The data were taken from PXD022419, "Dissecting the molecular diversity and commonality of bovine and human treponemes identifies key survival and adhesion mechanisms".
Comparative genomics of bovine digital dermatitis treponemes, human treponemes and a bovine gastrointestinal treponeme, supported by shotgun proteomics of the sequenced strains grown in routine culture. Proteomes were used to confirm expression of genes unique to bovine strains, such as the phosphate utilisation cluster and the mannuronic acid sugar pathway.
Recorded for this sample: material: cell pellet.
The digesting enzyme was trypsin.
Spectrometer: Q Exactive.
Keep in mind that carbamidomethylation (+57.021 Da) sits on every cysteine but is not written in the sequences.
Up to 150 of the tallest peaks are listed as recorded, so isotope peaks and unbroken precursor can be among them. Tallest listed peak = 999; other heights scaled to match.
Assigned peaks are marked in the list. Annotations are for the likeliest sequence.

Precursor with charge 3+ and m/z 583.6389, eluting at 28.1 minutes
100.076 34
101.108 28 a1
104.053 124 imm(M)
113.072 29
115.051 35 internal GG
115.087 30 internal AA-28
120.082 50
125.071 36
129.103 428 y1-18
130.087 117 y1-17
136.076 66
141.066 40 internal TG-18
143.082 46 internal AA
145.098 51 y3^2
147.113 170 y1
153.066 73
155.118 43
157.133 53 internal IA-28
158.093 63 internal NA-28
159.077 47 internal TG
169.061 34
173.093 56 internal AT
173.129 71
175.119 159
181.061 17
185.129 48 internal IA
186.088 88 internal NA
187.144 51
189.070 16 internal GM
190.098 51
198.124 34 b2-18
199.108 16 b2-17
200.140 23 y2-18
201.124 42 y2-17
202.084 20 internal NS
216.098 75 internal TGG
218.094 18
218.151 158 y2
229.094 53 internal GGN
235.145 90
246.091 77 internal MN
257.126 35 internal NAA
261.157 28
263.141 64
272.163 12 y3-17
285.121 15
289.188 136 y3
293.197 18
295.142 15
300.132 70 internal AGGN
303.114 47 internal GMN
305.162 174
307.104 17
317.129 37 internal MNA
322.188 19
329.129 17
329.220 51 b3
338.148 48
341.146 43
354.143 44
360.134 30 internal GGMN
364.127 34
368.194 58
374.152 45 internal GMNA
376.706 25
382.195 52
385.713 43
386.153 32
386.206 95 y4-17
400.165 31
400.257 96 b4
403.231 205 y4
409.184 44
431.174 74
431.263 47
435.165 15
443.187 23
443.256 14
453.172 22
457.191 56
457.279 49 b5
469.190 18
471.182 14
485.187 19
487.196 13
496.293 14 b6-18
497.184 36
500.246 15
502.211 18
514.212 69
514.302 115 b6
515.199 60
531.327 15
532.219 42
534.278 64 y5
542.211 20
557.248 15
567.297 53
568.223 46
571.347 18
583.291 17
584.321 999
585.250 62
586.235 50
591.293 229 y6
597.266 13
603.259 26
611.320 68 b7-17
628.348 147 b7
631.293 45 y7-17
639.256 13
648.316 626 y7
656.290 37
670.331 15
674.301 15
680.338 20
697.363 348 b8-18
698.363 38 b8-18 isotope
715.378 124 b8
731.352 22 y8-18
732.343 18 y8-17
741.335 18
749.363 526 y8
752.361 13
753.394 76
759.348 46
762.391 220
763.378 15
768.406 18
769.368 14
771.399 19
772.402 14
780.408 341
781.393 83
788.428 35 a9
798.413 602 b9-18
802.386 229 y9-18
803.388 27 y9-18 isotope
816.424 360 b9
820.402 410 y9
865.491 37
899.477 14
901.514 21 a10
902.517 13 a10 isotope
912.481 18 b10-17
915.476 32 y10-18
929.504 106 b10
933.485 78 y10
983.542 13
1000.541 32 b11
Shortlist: {"KSIAGGNSTLATGGMNAAK": "99%"}
PTMs: none | Formula: C71H125N23O26S | Calculated mass: 1747.8887 Da | Mass error: +3.5 ppm | Cleavages seen: 16 of 18 | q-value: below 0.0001